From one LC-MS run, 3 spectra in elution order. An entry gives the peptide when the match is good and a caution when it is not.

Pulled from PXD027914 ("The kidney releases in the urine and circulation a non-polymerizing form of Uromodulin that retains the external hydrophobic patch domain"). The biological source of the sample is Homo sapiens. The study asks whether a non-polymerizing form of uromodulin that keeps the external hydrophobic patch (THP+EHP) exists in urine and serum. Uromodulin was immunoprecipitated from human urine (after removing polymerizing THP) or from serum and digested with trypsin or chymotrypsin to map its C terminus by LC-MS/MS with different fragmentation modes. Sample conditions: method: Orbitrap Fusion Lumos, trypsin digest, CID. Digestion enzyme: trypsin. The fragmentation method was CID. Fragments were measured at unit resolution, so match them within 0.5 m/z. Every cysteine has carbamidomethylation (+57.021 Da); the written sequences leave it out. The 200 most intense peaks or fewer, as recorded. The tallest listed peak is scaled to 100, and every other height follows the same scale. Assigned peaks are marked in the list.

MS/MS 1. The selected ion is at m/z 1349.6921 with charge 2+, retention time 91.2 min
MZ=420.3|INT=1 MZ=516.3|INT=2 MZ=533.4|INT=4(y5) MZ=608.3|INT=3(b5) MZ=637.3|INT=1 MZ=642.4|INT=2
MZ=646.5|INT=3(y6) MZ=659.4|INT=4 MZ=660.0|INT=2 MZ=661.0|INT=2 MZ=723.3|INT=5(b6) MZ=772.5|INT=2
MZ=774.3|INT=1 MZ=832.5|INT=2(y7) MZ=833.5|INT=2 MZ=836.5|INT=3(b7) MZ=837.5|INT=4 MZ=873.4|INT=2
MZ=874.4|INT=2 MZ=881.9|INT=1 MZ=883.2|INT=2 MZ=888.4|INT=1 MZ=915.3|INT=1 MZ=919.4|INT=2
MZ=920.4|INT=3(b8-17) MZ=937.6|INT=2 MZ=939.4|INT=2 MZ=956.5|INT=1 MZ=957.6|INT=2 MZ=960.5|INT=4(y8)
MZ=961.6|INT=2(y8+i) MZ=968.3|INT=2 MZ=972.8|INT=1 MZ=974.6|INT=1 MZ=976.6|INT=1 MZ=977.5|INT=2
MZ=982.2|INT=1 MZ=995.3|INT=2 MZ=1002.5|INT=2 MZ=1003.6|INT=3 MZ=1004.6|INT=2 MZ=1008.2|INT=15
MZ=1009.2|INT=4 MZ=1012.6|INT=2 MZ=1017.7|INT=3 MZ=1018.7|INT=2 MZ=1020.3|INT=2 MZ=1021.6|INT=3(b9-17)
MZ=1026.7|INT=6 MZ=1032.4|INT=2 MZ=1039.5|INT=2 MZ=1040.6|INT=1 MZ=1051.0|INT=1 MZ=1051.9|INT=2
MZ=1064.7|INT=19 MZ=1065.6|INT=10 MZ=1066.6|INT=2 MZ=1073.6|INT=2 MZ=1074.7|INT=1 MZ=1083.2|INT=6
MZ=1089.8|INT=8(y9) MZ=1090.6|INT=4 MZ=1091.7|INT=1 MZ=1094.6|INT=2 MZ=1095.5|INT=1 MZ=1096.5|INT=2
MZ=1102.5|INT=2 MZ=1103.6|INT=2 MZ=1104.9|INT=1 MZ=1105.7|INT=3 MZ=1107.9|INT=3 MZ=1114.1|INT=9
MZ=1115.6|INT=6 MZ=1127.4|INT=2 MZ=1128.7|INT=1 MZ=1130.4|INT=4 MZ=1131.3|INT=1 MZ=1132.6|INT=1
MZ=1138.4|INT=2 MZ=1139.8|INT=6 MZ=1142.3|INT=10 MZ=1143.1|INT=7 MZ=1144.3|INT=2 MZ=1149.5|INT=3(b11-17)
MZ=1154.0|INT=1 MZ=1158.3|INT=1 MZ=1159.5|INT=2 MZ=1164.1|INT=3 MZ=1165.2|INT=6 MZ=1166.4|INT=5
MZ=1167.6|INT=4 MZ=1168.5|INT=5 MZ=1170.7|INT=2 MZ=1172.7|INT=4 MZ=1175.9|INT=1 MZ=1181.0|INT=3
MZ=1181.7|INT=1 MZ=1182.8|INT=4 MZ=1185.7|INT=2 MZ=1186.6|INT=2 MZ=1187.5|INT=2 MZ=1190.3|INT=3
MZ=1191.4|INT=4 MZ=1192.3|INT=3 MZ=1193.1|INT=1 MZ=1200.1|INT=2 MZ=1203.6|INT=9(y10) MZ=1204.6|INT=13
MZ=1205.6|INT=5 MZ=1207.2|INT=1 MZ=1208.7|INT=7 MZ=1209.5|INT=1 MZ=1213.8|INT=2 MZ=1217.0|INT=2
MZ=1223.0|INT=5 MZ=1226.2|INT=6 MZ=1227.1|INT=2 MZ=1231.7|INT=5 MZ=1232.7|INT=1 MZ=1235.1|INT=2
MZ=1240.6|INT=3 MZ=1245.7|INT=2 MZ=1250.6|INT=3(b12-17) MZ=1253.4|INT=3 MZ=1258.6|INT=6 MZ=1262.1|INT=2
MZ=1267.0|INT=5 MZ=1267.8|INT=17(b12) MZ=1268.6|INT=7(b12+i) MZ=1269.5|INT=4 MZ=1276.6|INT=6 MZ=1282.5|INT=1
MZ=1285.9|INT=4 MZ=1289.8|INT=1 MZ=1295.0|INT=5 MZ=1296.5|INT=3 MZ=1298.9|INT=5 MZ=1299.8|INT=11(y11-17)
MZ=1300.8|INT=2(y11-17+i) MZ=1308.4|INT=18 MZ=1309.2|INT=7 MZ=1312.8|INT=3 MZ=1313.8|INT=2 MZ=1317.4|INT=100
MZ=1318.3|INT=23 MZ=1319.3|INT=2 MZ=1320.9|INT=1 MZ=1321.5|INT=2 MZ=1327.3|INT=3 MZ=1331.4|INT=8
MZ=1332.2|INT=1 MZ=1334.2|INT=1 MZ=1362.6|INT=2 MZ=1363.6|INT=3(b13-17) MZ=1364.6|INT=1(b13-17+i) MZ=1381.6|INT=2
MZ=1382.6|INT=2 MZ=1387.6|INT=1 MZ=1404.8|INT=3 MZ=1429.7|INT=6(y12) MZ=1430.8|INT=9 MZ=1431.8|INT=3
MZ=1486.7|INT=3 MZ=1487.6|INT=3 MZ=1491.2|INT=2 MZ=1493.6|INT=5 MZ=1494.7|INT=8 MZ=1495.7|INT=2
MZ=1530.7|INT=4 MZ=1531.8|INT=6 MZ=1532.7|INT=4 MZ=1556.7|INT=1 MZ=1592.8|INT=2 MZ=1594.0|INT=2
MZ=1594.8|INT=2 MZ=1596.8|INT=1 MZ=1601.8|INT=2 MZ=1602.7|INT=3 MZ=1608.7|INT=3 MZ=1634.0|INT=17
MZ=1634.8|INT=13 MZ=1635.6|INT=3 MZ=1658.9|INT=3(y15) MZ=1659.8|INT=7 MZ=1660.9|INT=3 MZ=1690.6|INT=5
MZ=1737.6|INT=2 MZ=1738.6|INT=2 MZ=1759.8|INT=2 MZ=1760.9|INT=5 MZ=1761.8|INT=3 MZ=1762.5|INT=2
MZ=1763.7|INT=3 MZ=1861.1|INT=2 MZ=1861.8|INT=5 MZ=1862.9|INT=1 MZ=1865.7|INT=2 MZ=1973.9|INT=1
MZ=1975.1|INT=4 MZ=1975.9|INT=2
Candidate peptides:
#1 M[+15.9949]VSHHN[+0.9840]LTTGATLINEQWLLTTAK at M+2 | medium, 80%
#2 M[+15.9949]VSHHNLTTGATLIN[+0.9840]EQWLLTTAK at M+2 | very low, 5%

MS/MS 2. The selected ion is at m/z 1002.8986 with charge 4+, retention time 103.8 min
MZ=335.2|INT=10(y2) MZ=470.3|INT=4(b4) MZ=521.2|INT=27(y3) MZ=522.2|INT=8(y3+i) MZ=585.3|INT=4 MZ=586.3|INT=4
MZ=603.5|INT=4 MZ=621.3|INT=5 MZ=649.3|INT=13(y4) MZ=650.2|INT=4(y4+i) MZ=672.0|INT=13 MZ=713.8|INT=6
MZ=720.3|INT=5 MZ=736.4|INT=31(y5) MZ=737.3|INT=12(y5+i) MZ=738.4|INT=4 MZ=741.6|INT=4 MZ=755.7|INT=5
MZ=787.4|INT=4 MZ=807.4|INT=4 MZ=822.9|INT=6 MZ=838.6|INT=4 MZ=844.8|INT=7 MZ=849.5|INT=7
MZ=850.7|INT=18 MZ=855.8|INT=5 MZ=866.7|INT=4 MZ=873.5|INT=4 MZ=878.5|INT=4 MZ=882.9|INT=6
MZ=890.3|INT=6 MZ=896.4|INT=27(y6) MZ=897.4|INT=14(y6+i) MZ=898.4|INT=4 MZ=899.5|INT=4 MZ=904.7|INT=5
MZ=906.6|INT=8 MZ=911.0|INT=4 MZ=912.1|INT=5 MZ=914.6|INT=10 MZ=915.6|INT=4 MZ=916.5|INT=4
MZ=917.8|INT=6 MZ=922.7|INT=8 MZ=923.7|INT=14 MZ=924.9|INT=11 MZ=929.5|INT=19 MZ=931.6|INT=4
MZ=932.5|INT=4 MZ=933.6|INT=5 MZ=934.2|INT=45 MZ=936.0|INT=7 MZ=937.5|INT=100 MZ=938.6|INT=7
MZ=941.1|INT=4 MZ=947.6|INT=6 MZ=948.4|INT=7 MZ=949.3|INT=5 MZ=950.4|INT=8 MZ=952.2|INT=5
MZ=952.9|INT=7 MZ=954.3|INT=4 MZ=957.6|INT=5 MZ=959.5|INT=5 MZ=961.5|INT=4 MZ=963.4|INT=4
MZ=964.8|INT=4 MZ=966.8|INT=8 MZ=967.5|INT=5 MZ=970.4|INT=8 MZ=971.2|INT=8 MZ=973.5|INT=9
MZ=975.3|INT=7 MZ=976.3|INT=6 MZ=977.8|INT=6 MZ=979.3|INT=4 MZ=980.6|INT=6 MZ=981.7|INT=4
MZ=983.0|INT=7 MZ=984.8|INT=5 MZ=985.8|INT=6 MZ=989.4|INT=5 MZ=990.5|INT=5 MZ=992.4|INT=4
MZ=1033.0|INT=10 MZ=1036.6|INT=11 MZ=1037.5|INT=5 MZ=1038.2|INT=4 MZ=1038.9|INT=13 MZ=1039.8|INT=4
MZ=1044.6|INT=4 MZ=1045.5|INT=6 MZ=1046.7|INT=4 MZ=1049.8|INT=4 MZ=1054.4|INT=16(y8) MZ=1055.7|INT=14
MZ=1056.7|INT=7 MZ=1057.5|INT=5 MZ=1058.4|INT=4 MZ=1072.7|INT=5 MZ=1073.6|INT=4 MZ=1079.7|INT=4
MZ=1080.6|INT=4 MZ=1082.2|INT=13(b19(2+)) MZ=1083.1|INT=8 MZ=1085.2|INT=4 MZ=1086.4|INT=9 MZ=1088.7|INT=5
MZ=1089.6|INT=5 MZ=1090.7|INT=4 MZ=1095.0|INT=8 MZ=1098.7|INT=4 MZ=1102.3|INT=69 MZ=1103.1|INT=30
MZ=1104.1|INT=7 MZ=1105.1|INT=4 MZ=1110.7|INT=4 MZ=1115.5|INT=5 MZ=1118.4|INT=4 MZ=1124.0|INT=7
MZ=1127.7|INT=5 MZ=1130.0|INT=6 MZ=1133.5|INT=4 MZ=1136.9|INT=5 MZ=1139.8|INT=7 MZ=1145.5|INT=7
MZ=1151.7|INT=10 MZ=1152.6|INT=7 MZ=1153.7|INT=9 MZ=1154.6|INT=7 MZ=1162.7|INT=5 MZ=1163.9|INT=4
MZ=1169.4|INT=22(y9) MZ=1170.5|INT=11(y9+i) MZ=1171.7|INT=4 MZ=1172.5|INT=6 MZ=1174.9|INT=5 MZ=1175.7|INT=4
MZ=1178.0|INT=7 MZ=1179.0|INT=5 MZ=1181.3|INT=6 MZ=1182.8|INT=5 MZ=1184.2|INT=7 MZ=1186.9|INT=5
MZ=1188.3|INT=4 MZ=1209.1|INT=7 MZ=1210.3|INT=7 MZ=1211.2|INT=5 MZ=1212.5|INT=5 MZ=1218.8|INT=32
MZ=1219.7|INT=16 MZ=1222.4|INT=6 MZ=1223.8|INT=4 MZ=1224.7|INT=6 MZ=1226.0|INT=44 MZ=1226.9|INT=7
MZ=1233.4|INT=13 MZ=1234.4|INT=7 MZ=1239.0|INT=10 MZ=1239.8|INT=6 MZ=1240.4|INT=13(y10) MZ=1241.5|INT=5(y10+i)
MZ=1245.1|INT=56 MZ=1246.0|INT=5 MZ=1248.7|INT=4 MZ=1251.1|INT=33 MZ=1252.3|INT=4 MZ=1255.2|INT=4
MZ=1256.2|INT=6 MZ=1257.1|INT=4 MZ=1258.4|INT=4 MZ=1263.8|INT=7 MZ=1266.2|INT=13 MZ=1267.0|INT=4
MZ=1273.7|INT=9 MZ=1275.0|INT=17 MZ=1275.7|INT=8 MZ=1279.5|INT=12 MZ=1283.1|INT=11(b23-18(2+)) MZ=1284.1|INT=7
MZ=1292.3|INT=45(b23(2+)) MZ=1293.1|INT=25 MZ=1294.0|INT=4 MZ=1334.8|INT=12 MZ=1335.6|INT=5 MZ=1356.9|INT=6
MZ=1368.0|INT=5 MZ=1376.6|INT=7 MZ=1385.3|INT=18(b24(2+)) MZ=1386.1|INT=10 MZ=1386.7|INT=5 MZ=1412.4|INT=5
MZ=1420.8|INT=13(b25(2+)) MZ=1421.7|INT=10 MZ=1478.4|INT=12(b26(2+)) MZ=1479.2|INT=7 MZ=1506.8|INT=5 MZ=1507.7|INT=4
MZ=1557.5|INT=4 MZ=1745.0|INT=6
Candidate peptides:
#1 CVPLNNGCGCWAN[+0.9840]GTYHEAGSEFWADGTCSQWCR | low, 40%
#2 CVPLNN[+0.9840]GCGCWANGTYHEAGSEFWADGTCSQWCR | very low, 35%
#3 CVPLN[+0.9840]NGCGCWANGTYHEAGSEFWADGTCSQWCR | very low, 5%
#4 anything else | very low, 20%

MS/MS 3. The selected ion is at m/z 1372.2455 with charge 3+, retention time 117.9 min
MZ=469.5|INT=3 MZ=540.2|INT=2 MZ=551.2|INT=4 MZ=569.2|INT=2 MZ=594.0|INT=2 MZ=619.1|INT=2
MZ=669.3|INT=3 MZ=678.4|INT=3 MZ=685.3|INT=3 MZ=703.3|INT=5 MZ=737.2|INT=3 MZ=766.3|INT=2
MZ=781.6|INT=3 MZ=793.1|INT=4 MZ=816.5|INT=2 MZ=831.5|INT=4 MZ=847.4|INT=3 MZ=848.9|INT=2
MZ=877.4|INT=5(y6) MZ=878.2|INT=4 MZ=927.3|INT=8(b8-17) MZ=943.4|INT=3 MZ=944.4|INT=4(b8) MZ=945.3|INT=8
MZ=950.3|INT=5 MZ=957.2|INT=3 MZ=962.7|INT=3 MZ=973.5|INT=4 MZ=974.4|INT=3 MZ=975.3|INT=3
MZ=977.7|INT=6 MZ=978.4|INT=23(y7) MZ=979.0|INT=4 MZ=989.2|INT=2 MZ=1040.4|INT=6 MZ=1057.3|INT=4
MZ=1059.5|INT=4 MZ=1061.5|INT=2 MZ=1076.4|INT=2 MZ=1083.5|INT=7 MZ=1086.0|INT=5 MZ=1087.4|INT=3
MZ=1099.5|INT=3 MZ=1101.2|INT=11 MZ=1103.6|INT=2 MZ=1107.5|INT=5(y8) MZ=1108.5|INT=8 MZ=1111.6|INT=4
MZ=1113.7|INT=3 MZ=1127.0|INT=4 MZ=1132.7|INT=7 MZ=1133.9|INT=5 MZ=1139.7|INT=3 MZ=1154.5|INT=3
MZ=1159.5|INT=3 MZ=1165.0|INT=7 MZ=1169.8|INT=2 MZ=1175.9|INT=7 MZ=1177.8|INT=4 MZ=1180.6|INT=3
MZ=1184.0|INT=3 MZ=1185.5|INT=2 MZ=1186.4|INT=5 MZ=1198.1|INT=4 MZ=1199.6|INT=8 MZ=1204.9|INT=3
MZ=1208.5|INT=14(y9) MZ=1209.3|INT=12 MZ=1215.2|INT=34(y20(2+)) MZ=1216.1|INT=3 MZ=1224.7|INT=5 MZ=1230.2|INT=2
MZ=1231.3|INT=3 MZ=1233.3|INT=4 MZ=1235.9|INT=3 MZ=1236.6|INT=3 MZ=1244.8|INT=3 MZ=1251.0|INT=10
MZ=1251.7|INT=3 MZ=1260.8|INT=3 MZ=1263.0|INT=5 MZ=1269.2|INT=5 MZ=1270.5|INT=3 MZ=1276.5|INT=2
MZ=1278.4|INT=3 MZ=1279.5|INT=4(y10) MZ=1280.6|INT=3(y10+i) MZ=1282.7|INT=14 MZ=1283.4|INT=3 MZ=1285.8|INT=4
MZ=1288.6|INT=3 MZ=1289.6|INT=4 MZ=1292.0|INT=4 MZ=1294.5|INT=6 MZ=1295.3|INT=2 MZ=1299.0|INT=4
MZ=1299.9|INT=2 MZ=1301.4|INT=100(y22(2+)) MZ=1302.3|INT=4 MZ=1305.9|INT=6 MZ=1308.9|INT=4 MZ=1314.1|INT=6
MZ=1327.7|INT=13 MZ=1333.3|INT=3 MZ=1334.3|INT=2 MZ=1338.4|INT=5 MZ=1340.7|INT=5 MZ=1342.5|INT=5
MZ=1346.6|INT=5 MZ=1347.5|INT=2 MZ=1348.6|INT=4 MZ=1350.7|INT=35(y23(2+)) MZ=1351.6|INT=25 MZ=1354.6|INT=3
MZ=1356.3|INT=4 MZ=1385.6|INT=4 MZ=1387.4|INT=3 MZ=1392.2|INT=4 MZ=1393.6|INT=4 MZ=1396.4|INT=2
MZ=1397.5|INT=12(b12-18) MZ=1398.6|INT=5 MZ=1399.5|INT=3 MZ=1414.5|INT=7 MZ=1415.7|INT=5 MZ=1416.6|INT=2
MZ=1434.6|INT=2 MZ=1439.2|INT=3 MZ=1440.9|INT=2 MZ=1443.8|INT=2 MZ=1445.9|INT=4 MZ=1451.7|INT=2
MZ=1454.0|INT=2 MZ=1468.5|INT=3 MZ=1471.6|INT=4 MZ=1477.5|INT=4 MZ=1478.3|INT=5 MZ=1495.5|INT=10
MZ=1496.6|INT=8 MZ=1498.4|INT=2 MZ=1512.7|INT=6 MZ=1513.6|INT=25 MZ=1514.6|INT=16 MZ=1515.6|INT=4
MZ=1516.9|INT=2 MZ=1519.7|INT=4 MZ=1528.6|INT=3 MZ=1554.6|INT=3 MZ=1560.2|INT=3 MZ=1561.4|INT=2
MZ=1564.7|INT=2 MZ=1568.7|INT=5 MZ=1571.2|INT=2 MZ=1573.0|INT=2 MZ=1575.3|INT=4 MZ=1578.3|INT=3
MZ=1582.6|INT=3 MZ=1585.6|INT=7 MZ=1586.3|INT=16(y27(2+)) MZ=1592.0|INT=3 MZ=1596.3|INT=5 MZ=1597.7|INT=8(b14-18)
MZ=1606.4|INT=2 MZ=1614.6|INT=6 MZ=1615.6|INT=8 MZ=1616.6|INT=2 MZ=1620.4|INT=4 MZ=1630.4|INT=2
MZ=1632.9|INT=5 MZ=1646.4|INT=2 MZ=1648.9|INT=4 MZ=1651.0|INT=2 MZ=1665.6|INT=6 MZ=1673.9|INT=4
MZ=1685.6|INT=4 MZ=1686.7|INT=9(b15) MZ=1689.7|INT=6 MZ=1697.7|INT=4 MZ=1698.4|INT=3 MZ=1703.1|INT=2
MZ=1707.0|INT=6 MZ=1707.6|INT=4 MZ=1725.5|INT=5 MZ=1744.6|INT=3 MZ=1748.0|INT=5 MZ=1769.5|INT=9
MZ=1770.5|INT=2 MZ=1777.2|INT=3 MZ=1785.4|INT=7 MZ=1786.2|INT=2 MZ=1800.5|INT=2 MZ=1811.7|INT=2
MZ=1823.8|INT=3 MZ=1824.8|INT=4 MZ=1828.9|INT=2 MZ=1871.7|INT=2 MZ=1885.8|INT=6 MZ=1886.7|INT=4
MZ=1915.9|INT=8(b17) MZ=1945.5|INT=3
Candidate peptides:
#1 CDPTEVELDNQ[+0.9840]IVTATQSNICDEDSATETCYTYDR | very low, 35%
#2 CDPTEVELDN[+0.9840]QIVTATQSNICDEDSATETCYTYDR | very low, 20%
#3 CDPTEVELDNQIVTATQSNICDEDSATETCYTYDR at M+1 | very low, 20%
#4 CDPTEVELDNQIVTATQSN[+0.9840]ICDEDSATETCYTYDR | very low, 15%
#5 anything else | very low, 10%